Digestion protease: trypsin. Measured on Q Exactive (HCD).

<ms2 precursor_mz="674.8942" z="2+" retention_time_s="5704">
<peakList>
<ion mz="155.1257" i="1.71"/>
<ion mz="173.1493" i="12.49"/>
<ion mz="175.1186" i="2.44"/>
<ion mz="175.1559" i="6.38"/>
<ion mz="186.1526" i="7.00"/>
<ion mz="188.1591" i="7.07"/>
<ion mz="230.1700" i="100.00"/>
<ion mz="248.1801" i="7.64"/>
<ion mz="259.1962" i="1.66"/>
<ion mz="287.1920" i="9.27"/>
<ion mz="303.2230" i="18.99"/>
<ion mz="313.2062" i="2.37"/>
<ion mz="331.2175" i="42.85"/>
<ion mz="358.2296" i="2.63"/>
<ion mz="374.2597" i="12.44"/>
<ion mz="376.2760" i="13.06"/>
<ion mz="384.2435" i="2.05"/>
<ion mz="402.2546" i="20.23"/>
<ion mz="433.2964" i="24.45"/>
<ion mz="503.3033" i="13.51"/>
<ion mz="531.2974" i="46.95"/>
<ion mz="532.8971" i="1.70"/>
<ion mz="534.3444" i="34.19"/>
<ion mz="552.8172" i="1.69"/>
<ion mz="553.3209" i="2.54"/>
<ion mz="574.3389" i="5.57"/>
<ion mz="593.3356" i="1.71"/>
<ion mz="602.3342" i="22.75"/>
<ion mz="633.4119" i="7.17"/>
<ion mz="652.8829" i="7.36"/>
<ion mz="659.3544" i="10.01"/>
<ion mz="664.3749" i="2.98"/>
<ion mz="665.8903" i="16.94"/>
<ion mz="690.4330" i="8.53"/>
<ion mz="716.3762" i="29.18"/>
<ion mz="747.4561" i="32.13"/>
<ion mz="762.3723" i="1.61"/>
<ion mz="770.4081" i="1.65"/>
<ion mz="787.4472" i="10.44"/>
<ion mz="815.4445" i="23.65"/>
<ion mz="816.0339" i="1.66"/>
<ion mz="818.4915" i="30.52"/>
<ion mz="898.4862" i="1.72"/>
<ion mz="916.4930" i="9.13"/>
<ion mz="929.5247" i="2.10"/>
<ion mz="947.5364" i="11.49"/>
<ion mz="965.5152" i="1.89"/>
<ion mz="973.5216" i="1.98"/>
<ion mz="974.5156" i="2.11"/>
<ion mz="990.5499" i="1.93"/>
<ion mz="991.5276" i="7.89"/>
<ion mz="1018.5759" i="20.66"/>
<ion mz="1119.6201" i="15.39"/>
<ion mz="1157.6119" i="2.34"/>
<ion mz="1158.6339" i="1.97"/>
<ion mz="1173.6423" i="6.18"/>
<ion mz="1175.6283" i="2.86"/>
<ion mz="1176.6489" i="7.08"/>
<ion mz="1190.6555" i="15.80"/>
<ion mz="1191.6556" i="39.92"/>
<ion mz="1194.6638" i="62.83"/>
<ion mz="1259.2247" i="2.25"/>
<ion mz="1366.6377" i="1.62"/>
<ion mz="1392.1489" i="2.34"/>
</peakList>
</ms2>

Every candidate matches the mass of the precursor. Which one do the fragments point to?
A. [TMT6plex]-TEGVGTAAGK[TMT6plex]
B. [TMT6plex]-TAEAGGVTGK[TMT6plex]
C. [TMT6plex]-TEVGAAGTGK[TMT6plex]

Choice B, [TMT6plex]-TAEAGGVTGK[TMT6plex]. Matched ions (b and y): 6 for A, 18 for B and 8 for C.

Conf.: 99%
Peak assignments: 230.1700 = cleaved tag, 303.2230 = a1, 331.2175 = b1, 374.2597 = a2, 376.2760 = y1, 384.2435 = b2-H2O, 402.2546 = b2, 433.2964 = y2, 503.3033 = a3, 531.2974 = b3, 534.3444 = y3, 574.3389 = a4, 602.3342 = b4, 633.4119 = y4, 659.3544 = b5, 665.8903 = prec-H2O++, 690.4330 = y5, 716.3762 = b6, 747.4561 = y6, 787.4472 = a7, 815.4445 = b7, 818.4915 = y7, 898.4862 = b8-H2O, 916.4930 = b8, 929.5247 = y8-H2O, 947.5364 = y8, 973.5216 = b9, 1018.5759 = y9